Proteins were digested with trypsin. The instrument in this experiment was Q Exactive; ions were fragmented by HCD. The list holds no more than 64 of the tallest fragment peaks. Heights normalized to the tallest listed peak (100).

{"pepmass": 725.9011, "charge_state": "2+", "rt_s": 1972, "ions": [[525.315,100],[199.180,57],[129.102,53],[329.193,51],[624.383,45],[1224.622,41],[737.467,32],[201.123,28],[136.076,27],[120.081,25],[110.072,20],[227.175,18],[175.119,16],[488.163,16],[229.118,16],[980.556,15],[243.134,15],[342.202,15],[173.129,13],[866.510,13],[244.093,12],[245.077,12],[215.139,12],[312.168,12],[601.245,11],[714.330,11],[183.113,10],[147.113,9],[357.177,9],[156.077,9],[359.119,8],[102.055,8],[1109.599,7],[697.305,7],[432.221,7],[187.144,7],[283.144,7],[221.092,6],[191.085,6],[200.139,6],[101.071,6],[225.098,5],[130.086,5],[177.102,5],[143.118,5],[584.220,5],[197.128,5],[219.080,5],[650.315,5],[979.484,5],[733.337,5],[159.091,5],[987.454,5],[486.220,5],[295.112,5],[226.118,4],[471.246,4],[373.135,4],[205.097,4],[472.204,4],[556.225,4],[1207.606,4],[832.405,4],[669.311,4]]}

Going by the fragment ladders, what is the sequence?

The precursor at m/z 725.9011 with charge 2+ has a neutral mass of 1449.788 Da.

Beginning at water plus a proton (19.018), read the y ions from the C-terminus:
y1 175.119: +156.101 = R
y3 329.193: +154.074 = tentatively G + P, order unknown
y5 525.315: +196.122 = tentatively P + V, order unknown
y6 624.383: +99.068 = V
y7 737.467: +113.084 = L/I
y8 866.510: +129.043 = E
y9 980.556: +114.046 = N
y10 1109.599: +129.043 = E
y11 1224.622: +115.023 = D
From the final y ion to the full peptide (MH+): 226.17 = maybe L/I + L/I

b ladder (N-terminus first), start = proton (1.007):
b2 227.175: +226.168 = maybe L/I + L/I
b3 342.202: +115.027 = D
b4 471.246: +129.044 = E
b6 714.330: +243.084 = tentatively D + Q, or E + N, or G + W, order unknown

From these steps alone: [226.168]DENELV[196.122][154.074]R. L stands for leucine or isoleucine, which have the same mass.

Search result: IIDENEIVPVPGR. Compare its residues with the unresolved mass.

- II: calculated 226.168, observed 226.168
- PV: calculated 196.121, observed 196.122
- PG: calculated 154.074, observed 154.074
Peptide mass: 1449.783 Da (calculated).

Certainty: high
Fragment ions: imm E = 102.06, y1 = 175.12, internal-VP = 197.13, a2 = 199.18, internal-ID-CO = 201.12, internal-EI-CO = 215.14, b2 = 227.18, internal-ID = 229.12, internal-EI = 243.13, internal-EN = 244.09, internal-DE = 245.08, y3-NH3 = 312.17, y3 = 329.19, b3 = 342.20, internal-NEI = 357.18, internal-DEN = 359.12, internal-ENE = 373.14, b4 = 471.25, internal-IDEN = 472.20, internal-ENEI = 486.22, internal-DENE = 488.16, y5 = 525.32, y6 = 624.38, b6-NH3 = 697.31, b6 = 714.33, y7 = 737.47, y8 = 866.51, y9 = 980.56, y10 = 1109.60, y11-NH3 = 1207.61, y11 = 1224.62